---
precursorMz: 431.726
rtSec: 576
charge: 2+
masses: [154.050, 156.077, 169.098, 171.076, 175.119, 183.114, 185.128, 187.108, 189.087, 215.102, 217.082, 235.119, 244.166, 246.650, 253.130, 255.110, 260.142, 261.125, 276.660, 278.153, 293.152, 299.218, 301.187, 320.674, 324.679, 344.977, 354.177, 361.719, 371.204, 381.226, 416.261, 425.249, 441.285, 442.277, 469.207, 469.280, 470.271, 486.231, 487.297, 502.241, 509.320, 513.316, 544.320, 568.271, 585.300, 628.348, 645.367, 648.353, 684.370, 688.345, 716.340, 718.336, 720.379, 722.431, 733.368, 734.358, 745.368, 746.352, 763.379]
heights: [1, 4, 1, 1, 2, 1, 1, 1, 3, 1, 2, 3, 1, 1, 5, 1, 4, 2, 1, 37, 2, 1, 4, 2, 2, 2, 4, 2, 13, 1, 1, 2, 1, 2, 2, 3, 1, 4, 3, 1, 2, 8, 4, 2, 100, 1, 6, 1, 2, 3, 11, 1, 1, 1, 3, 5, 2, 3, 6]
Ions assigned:
a2: 187.108
b2: 215.102
y2-H2O: 260.142
y2-NH3: 261.125
y2: 278.153
b5++: 293.152
y5++: 324.679
b3-NH3: 354.177
b3: 371.204
a4: 442.277
b4: 470.271
DRVD internal: 486.231
RVDM internal: 502.241
b5-NH3: 568.271
b5: 585.300
y5: 648.353
a6: 688.345
b6: 716.340
y6-H2O: 745.368
y6-NH3: 746.352
y6: 763.379
Best candidate: VDRVDMK
Confidence: firm, 99%
Mods: none
Chemical formula: C35H63N11O12S
Monoisotopic mass: 861.4378 Da
Bonds covered: 6 of 6
Measured neutral mass: 861.437 Da
Stretches of unproven order: none

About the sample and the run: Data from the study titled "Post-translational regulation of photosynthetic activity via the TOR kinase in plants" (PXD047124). Species: Nicotiana benthamiana. The study asks how TOR kinase regulates the chloroplast ppGpp synthase RSH3. Proteomic runs in Nicotiana benthamiana leaves test proximity labelling of proteins by TurboID-LST8 against a TurboID-YFP control (with or without co-expressed RSH3-GFP, 30 min or 2 h biotin). They also map phosphosites on immunoprecipitated RSH3 N-terminal region-GFP after TOR inhibition with AZD-8055 or a mock control. The proteins underwent trypsin digestion. Acquisition: HCD on Q Exactive.